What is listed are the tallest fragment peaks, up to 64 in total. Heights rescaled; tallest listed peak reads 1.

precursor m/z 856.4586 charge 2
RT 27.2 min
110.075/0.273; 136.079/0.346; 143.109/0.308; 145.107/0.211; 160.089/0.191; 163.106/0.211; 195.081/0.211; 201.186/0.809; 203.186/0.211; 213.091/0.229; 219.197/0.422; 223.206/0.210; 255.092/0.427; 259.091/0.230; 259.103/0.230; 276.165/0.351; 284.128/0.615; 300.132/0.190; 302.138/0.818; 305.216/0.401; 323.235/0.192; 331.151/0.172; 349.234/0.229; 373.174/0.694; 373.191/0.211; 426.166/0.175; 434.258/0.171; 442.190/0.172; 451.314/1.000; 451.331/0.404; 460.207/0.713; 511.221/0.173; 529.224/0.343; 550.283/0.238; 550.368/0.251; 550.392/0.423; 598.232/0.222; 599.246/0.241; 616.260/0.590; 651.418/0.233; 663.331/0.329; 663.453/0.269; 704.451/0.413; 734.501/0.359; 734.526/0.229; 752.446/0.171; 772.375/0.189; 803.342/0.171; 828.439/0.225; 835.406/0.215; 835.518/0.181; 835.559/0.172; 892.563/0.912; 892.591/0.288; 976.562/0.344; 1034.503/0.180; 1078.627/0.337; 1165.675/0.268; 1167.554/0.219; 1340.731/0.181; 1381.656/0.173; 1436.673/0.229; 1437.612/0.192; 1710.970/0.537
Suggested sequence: (+42.01)-STAASSSWGTALVK(+304.21)
Confidence: 99%
Modified residues: acetylation on the N-terminus and an iTRAQ 8-plex tag on K14
Calculated monoisotopic mass: 1710.9095 Da
Share of listed intensity explained: 35%
Backbone bonds with an ion: 9 of 13
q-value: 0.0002
Organism: Arachis hypogaea
Neutral mass: 1710.903 Da
Explained peaks: 213.091 b2-H2O, 284.128 b3-H2O, 302.138 b3, 305.216 cleaved tag, 373.174 b4, 442.190 b5-H2O, 451.314 y1, 460.207 b5, 529.224 b6-H2O, 550.392 y2, 616.260 b7-H2O, 734.501 y4, 835.559 y5, 892.591 y6, 1165.675 y8

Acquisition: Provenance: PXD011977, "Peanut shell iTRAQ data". The analysed material came from Arachis hypogaea. For digestion, trypsin was used. Instrument used: TripleTOF 5600.